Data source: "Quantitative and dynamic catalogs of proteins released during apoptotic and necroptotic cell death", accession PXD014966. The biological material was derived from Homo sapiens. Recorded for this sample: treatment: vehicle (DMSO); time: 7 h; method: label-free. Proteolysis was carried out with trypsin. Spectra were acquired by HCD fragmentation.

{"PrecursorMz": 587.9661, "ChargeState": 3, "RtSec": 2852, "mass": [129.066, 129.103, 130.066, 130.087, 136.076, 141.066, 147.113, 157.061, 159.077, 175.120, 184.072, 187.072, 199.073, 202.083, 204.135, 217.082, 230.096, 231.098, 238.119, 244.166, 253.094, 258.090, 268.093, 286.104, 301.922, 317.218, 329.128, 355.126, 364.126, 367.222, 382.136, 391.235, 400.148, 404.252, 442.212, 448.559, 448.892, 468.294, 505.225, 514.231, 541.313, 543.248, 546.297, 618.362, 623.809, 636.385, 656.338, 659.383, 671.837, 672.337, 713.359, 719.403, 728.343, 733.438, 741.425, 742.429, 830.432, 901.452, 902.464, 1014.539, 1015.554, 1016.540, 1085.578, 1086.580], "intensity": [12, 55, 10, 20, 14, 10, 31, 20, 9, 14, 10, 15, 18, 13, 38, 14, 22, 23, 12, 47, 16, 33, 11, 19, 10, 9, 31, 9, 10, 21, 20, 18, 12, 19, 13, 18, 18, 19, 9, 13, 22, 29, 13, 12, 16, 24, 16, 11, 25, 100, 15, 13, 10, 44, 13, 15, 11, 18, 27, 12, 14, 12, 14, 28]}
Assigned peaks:
  129.10 y1-H2O
  130.09 y1-NH3
  147.11 y1
  244.17 y2
  391.24 y3
  543.25 b4
  618.36 y5
  656.34 b5
  713.36 b6
  719.40 y6
Sequence: EREQLGSDQTNLFPK, probability 0.99
Calculated mass: 1760.8693 Da | Precursor mass error: +4.1 ppm | Explained intensity: 21% | Protein: Late secretory pathway protein AVL9 homolog (AVL9, Q8NBF6) | Precursor neutral mass: 1760.876 Da | Order taken from the database: E1-Q4, S7-Q9, N11-L12